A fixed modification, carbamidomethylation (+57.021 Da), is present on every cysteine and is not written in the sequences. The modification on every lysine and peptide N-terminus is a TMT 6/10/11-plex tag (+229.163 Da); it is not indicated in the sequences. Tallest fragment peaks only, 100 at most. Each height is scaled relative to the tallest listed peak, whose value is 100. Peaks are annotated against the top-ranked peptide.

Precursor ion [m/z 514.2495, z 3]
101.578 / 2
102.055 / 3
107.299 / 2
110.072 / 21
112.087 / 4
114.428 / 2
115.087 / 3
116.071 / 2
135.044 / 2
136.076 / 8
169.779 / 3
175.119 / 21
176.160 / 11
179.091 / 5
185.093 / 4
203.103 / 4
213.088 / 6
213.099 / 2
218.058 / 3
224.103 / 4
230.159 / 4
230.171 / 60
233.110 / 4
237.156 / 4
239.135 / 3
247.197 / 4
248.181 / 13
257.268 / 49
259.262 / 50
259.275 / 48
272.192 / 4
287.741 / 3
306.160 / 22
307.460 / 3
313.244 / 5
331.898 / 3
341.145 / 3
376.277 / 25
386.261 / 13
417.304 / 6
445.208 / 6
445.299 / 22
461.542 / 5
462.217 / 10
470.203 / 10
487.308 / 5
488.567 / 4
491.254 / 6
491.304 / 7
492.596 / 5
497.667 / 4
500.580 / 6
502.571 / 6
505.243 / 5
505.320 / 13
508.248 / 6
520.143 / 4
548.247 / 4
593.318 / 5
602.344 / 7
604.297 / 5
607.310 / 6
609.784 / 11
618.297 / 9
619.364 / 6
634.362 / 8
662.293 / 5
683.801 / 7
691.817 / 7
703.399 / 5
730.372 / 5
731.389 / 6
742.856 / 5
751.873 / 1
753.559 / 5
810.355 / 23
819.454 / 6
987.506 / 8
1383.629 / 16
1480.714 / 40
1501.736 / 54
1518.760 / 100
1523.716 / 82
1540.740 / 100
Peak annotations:
| m/z | ion |
|---|---|
| 102.055 | imm. E |
| 112.087 | imm. R-NH3 |
| 175.119 | y1 |
| 230.171 | cleaved tag |
| 237.156 | b2++ |
| 306.160 | y2 |
| 470.203 | y8++ |
| 508.248 | p-H2O+++ |
| 602.344 | b3 |
| 609.784 | b9-NH3++ |
| 618.297 | b9++ |
| 703.399 | a4 |
| 731.389 | b4 |
| 810.355 | y7 |
| 987.506 | b7 |
| 1540.740 | p |
Interpretation: SREEAANPEMR with a sodium ion in place of a proton (+21.982 Da); the site is not settled - 25%
Precursor neutral mass: 1539.727 Da

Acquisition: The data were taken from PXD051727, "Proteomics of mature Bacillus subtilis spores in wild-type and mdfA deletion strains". Organism(s): Bacillus subtilis PY79. Conditions of this sample: strain: PY79; material: mature spores; extract: high pH reversed-phase peptide fraction; fraction: 1. Proteins were proteolysed with trypsin. Analysis was carried out on Orbitrap Fusion.